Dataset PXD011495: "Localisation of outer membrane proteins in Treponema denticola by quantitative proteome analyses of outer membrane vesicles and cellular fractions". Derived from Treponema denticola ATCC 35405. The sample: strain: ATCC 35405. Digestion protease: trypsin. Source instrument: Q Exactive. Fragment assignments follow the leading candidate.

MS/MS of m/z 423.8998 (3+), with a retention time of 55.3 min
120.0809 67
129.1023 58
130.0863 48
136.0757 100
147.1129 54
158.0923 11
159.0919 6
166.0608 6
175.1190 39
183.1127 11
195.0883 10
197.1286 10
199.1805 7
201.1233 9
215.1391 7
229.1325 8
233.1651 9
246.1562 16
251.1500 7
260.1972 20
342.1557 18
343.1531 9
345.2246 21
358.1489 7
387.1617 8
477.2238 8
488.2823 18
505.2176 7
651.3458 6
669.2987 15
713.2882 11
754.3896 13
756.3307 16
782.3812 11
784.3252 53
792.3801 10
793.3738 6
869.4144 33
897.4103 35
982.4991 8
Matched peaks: 147.11 y(1) +K, 260.20 y(2) +I, 897.41 b(7), 129.10 y(1)-H2O, 130.09 y(1)-NH3, 201.12 a(2), 869.41 a(7), 387.16 internal DDR, 136.08 imm Y
Hits: {"LDDRYYAIIK": "strong"}
Mods: none | Chemical formula: C59H92N14O17 | Calculated mass: 1268.6765 Da | Matched intensity: 45% | Bonds covered: 3 of 9 | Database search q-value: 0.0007 | Protein match: HAMP domain protein (TDE_2115, Q73KV2) | Organism: Treponema denticola | Residues whose order the peaks leave open: L1-A7